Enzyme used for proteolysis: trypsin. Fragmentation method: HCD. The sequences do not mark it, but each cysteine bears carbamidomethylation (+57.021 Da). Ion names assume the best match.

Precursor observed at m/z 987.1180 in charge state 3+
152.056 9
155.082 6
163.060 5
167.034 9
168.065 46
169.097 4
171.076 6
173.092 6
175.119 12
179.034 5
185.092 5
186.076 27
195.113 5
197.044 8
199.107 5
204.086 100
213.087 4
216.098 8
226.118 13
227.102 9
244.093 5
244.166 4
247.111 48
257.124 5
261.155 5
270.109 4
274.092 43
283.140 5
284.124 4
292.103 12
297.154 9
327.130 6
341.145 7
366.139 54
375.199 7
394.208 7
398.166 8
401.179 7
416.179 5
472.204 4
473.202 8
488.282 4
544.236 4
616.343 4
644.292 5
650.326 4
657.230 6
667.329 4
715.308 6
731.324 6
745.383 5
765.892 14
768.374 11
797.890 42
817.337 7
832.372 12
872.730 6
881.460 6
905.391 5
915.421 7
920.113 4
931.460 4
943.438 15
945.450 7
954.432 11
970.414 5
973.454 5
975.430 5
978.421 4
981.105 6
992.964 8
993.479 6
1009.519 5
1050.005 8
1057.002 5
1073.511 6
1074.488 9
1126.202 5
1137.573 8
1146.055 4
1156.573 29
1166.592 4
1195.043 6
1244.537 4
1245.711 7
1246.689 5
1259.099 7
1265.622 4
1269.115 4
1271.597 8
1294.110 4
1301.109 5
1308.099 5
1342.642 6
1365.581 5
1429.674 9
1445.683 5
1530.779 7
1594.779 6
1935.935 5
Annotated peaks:
175.12,y1
216.10,b3
644.29,y5
667.33,y6-CH4SO
731.32,y6
765.89,y14-CH4SO++
768.37,y7-CH4SO
797.89,y14++
832.37,y7
881.46,y8-CH4SO
915.42,y25+++
943.44,y17++
945.45,y8
975.43,b10
981.11,parent-H2O+++
992.96,y18++
1009.52,y9-CH4SO
1057.00,y19++
1073.51,y9
1074.49,b11
1137.57,y10-CH4SO
1365.58,b14
1530.78,y14-CH4SO
1594.78,y14
Candidates, best first:
1) SGASGPENFQVGSM[Oxidation]PPAQQQITSGQM[Oxidation]HR, 90%
Molecular formula: C121H191N39O44S2
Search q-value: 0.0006
Measured neutral mass: 2958.332 Da